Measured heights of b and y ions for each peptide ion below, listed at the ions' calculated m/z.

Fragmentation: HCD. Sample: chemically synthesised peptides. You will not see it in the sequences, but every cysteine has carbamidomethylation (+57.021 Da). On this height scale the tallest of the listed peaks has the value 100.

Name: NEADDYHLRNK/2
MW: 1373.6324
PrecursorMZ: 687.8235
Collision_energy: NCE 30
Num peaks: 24
147.1128 13 y1
244.0928 100 b2
261.1557 24 y2
315.1299 30 b3
415.7352 19 y6 2+
417.2568 38 y3
430.1569 16 b4
473.2487 24 y7 2+
530.3409 46 y4
530.7621 17 y8 2+
545.1838 22 b5
557.7493 19 b9 2+
566.2807 97 y9 2+
614.7707 15 b10 2+
630.8020 33 y10 2+
667.3998 53 y5
708.2471 4 b6
830.4631 63 y6
845.3060 27 b7
945.4901 50 y7
958.3901 14 b8
1060.5171 71 y8
1131.5542 80 y9
1228.5342 9 b10

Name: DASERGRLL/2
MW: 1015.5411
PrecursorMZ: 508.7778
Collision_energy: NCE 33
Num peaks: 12
132.1019 5 y1
187.0713 14 b2
245.1860 4 y2
274.1034 3 b3
307.7085 15 y5 2+
372.2298 2 y6 2+
386.6884 16 b7 2+
415.7458 4 y7 2+
443.2305 5 b8 2+
451.2643 100 y8 2+
458.3085 7 y4
559.2471 1 b5

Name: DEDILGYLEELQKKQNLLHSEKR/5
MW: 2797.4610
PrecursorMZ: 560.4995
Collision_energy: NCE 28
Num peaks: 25
175.1190 13 y1
245.0768 34 b2
303.2139 7 y2
328.6774 5 y5 2+
360.1038 34 b3
432.2565 2 y3
473.1878 12 b4
519.2885 5 y4
541.3214 11 y13 3+
584.3356 27 y14 3+
586.2719 2 b5
626.8597 4 y10 2+
627.3498 79 y15 3+
643.2933 7 b6
656.3475 14 y5
665.0445 69 y16 3+
690.9072 2 y11 2+
719.3989 28 y17 3+
738.4061 100 y18 3+
769.4315 5 y6
776.1008 59 y19 3+
806.3567 6 b7
811.4785 5 y13 2+
875.9998 6 y14 2+
940.5211 5 y15 2+

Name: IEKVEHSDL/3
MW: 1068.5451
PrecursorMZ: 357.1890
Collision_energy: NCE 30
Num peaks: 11
132.1019 100 y1
243.1339 31 b2
247.1288 29 y2
368.7030 21 b6 2+
414.2165 10 y7 2+
469.7325 82 b8 2+
471.2198 40 y4
478.7378 26 y8 2+
600.2624 18 y5
699.3308 60 y6
827.4258 24 y7